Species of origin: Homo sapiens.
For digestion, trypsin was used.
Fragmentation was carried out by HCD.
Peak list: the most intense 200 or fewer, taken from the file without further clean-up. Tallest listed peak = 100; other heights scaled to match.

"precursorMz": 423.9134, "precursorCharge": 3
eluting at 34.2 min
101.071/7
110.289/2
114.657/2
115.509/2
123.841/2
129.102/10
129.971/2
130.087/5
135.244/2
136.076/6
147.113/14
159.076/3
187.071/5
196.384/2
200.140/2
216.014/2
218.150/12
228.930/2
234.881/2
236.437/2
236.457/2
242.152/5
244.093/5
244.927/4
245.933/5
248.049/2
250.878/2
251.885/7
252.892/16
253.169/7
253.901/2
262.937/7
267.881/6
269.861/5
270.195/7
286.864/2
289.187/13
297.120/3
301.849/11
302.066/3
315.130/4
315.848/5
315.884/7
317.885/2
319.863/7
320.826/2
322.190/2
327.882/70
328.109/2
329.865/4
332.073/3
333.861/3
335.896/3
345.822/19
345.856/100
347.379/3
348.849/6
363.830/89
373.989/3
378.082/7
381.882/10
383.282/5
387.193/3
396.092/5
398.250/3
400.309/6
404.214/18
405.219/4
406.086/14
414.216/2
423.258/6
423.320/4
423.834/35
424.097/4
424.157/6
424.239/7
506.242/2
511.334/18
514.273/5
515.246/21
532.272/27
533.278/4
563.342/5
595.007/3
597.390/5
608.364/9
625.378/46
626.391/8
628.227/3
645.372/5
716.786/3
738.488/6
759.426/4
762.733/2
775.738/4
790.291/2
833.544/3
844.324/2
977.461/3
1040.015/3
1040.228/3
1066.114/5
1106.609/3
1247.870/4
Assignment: IRLQNLQDAAK (near certain, 99%)
Elemental formula: C54H96N18O17
Theoretical neutral mass: 1268.7201 Da
Backbone bonds with an ion: 8 of 10
Taxon: Homo sapiens
Precursor neutral mass: 1268.718 Da
Fragment ions: y(1) at 147.113; y(2) at 218.150; y(3) at 289.187; y(4) at 404.214; y(5) at 532.272; b(2) at 270.195; b(4) at 511.334; b(5) at 625.378; y(1)-H2O at 129.102; y(1)-NH3 at 130.087; y(2)-H2O at 200.140; y(5)-NH3 at 515.246; b(2)-NH3 at 253.169; int. QDA at 315.130; int. RLQ at 398.250; immonium Q at 101.071; y(4) isotope at 405.219; y(5) isotope at 533.278